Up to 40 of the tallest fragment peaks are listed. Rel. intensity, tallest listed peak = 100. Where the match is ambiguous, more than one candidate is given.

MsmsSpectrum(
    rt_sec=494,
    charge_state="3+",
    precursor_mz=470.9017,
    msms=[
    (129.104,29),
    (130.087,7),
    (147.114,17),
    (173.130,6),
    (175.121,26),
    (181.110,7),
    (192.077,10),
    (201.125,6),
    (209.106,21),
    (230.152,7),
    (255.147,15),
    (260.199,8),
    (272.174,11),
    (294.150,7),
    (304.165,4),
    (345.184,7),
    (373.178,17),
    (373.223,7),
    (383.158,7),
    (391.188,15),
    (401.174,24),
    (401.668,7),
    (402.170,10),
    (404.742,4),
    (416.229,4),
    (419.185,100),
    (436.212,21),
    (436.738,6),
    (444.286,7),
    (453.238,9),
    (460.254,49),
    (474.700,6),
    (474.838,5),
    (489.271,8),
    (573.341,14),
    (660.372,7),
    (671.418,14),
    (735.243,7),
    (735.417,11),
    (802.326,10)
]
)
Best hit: GSHHTSGSSLSTPR
Estimated probability: 0.99
PTMs: none | Theoretical neutral mass: 1409.6648 Da | Mass error: +13.1 ppm | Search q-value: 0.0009 | From protein: Structure-specific endonuclease subunit SLX4 (SLX4, Q8IY92) | Location: 1047-1060 | Organism: Homo sapiens | Order taken from the database: G1-H4, T5-S8
Peaks accounted for: 419.185 b4, 460.254 y4, 175.121 y1, 401.174 b4-H2O, 255.147 y2-NH3, 391.188 a4, 573.341 y5, 272.174 y2, 660.372 y6, 373.223 y3, 173.130 int(SL-CO), 201.125 int(SL)

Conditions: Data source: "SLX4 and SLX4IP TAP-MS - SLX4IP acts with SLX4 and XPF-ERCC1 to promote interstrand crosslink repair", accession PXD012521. Sample origin: Homo sapiens. Sample details: strain: HEK293T; material: cells; treatment: mitomycin C; dose: 100 ng/ml; time: 24 h; extract: tandem affinity purification (streptavidin and S-protein beads). The proteins were cleaved with trypsin. The spectra come from Q Exactive, and fragmentation was by HCD.